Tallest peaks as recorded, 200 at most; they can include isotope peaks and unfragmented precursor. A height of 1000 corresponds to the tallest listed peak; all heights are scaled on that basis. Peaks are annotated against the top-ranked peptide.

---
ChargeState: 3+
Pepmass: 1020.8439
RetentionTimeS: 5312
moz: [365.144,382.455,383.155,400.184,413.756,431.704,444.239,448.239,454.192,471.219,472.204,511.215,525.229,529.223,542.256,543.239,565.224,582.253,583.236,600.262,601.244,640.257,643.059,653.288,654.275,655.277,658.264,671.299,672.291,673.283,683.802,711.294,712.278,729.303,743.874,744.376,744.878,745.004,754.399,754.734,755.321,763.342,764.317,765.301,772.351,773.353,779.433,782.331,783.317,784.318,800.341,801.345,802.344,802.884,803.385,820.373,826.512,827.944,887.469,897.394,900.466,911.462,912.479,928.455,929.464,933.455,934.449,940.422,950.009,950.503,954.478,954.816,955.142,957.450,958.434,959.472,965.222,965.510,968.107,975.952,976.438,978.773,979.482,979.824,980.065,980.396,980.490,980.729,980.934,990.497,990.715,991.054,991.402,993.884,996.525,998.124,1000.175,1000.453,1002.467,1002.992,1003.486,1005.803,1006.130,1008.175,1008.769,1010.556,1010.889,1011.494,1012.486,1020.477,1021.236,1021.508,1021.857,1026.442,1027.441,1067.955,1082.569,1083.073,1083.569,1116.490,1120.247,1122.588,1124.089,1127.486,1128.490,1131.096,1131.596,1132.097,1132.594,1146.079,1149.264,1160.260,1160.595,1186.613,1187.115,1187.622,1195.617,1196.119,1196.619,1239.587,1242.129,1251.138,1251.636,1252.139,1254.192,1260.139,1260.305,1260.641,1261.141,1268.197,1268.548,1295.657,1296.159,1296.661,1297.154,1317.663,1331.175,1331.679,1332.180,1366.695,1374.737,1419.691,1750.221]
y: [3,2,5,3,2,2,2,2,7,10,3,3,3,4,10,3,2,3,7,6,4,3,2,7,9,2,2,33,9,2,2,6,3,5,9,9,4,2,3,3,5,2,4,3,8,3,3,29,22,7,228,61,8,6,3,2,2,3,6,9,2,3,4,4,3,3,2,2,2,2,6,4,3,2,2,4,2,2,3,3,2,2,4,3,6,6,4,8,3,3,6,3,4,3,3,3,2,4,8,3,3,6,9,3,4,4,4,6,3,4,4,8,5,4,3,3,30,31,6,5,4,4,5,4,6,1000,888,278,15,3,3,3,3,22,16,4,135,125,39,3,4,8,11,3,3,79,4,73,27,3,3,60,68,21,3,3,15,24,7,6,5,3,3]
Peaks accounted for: b4-NH3 (383.155), b4 (400.184), y7(2+) (444.239), b5-NH3 (454.192), b5 (471.219), b6-NH3 (525.229), b6 (542.256), b7-H2O (653.288), b7-NH3 (654.275), b7-NH3 M+1 (655.277), b7 (671.299), a8 (772.351), a8 M+1 (773.353), b8-H2O (782.331), b8-NH3 (783.317), b8-NH3 M+1 (784.318), b8 (800.341), b8 M+1 (801.345), b8 M+2 (802.344), y7 (887.469), b9 (897.394), y17(2+) (900.466), y27(3+) (911.462), y28(3+) (954.478), y28(3+) M+1 (954.816), y28(3+) M+2 (955.142), b10-H2O (976.438), y21(2+) (1082.569), y21(2+) M+1 (1083.073), y21(2+) M+2 (1083.569), y22-NH3(2+) (1122.588), y22(2+) (1131.096), y22(2+) M+1 (1131.596), y22(2+) M+2 (1132.097), y22(2+) M+3 (1132.594), y10 (1186.613), y10 M+1 (1187.622), y23(2+) (1195.617), y23(2+) M+1 (1196.119), y23(2+) M+2 (1196.619), y24-H2O(2+) (1251.138), y24-H2O(2+) M+1 (1251.636), y24-H2O(2+) M+2 (1252.139), y24(2+) (1260.139), y24(2+) M+1 (1260.641), y24(2+) M+2 (1261.141), y25(2+) (1295.657), y25(2+) M+1 (1296.159), y25(2+) M+2 (1296.661), y25(2+) M+3 (1297.154), y26(2+) (1331.175), y26(2+) M+1 (1331.679), y26(2+) M+2 (1332.180), y27(2+) (1366.695)
Rank 1: AQEAAAEEPPPAVTPAASVSALDLGEQRER (low, 60%)
Measured neutral mass: 3059.510 Da

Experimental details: In terms of species, the sample is from Mus musculus. Experimental condition: strain: mouse embryonic stem cells; material: nuclear extract; treatment: DSSO cross-linking; extract: anti-ARID1A immunoprecipitation, high-pH reversed-phase fractionated. For digestion, trypsin was used. Spectra were recorded on Orbitrap Fusion Lumos using CID fragmentation.